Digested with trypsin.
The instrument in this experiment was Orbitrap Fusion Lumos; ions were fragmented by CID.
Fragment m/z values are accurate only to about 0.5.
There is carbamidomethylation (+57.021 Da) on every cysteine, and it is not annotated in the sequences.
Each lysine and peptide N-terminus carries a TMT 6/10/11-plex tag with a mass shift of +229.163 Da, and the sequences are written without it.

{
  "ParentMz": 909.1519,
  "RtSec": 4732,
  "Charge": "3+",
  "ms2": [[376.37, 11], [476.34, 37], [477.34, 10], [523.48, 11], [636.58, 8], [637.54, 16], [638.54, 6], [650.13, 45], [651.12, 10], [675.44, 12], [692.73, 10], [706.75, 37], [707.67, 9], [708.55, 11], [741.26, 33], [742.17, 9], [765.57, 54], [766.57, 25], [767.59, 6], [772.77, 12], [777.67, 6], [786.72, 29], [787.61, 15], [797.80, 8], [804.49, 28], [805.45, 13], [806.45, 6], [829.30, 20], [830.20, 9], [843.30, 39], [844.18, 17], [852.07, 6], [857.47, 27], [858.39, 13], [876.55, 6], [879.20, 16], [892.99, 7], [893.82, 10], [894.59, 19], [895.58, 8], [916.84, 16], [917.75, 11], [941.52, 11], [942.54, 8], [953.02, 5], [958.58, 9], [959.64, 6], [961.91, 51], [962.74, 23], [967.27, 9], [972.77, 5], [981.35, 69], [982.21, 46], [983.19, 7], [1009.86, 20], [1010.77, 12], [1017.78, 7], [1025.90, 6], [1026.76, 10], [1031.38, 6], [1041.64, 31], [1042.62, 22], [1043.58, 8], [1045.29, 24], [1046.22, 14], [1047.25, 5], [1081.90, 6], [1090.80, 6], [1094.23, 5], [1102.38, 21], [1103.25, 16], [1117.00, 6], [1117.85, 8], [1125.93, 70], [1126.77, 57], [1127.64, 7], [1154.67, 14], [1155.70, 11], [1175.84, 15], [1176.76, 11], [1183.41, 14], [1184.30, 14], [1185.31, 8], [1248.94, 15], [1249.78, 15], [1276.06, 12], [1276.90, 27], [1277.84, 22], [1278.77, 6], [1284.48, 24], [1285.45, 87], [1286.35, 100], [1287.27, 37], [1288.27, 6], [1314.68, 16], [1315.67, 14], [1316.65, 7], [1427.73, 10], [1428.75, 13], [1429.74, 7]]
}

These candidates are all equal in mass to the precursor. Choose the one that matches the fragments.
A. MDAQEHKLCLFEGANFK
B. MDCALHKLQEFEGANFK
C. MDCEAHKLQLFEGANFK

(A)
In terms of matched b and y ions, the counts are 29 for A, 23 for B and 21 for C.

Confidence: very strong
Peak annotations:
m/z 376.37: y(1)
m/z 476.34: b(2)
m/z 477.34: b(2) 13C
m/z 523.48: y(2)
m/z 637.54: y(3)
m/z 638.54: y(3) 13C
m/z 650.13: b(7)++
m/z 675.44: b(4)
m/z 706.75: b(8)++
m/z 708.55: y(4)
m/z 765.57: y(5)
m/z 766.57: y(5) 13C
m/z 777.67: b(9)-H2O++
m/z 786.72: b(9)++
m/z 804.49: b(5)
m/z 805.45: b(5) 13C
m/z 843.30: b(10)++
m/z 876.55: y(6)-H2O
m/z 892.99: y(11)++
m/z 894.59: y(6)
m/z 895.58: y(6) 13C
m/z 916.84: b(11)++
m/z 941.52: b(6)
m/z 942.54: b(6) 13C
m/z 961.91: y(12)++
m/z 981.35: b(12)++
m/z 1009.86: b(13)++
m/z 1041.64: y(7)
m/z 1042.62: y(7) 13C
m/z 1045.29: b(14)++
m/z 1102.38: b(15)++
m/z 1125.93: y(15)++
m/z 1154.67: y(8)
m/z 1155.70: y(8) 13C
m/z 1175.84: b(16)++
m/z 1183.41: y(16)++
m/z 1314.68: y(9)
m/z 1315.67: y(9) 13C
m/z 1427.73: y(10)